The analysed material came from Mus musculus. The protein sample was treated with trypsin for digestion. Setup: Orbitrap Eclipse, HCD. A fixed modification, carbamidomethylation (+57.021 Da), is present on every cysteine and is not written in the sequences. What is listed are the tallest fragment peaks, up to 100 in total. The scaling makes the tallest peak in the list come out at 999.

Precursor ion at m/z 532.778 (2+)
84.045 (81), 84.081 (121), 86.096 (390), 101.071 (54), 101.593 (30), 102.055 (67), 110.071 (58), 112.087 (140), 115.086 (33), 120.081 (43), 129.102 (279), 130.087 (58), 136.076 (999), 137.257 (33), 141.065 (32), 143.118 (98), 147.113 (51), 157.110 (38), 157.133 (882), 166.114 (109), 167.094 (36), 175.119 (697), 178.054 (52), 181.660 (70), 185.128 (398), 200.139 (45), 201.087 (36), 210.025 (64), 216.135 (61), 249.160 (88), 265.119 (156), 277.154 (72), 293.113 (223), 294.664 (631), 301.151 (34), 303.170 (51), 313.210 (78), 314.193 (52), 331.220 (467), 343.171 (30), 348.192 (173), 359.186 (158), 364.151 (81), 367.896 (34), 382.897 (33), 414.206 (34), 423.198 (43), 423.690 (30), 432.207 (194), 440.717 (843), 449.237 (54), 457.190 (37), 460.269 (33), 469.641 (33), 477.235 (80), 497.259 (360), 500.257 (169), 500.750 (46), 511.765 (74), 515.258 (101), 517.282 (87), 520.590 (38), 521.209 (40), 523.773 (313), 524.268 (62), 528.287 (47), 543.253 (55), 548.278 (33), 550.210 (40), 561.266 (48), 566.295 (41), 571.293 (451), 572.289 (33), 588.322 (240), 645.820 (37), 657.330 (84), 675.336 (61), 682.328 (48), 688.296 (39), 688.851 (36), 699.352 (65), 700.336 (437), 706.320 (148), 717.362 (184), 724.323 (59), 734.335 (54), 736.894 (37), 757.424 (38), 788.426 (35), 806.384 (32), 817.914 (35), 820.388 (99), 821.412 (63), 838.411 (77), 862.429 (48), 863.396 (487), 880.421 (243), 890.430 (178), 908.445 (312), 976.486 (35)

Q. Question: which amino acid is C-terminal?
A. Residue: arginine (R).

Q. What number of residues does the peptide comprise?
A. Length: 9 residues.

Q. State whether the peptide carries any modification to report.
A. No modification to report.

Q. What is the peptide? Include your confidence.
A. ALYEAGERR (confident, 99%)

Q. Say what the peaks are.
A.
84.05: imm(E-H2O)
86.10: imm(L/I)
102.06: imm(E)
112.09: imm(R-NH3)
136.08: imm(Y)
157.11: y1-H2O
157.13: a2
175.12: y1
185.13: b2
201.09: int(EA)
249.16: int(LY-CO)
265.12: int(YE-CO)
277.15: int(LY)
293.11: int(YE)
294.66: y5^2
313.21: y2-H2O
314.19: y2-NH3
331.22: y2
343.17: int(GER)
348.19: b3
359.19: y6^2
364.15: int(YEA)
432.21: y7-NH3^2
440.72: y7^2
449.24: a4
477.24: b4
497.26: y8^2
500.26: y4-NH3
517.28: y4
523.77: precursor-H2O^2
524.27: precursor-NH3^2
571.29: y5-NH3
588.32: y5
699.35: y6-H2O
700.34: y6-NH3
717.36: y6
734.34: b7
863.40: y7-NH3
880.42: y7
890.43: b8
976.49: y8-NH3

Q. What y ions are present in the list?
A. y1, y2, y4, y5, y6, y7 and y8.

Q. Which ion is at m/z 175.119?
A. m/z 175.119 corresponds to y1, i.e. the last residue (R), charge 1+.

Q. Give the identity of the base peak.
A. The peak at m/z 136.076 comes from imm(Y), that is, the immonium ion of tyrosine.

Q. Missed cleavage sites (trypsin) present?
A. missed=1; after R8.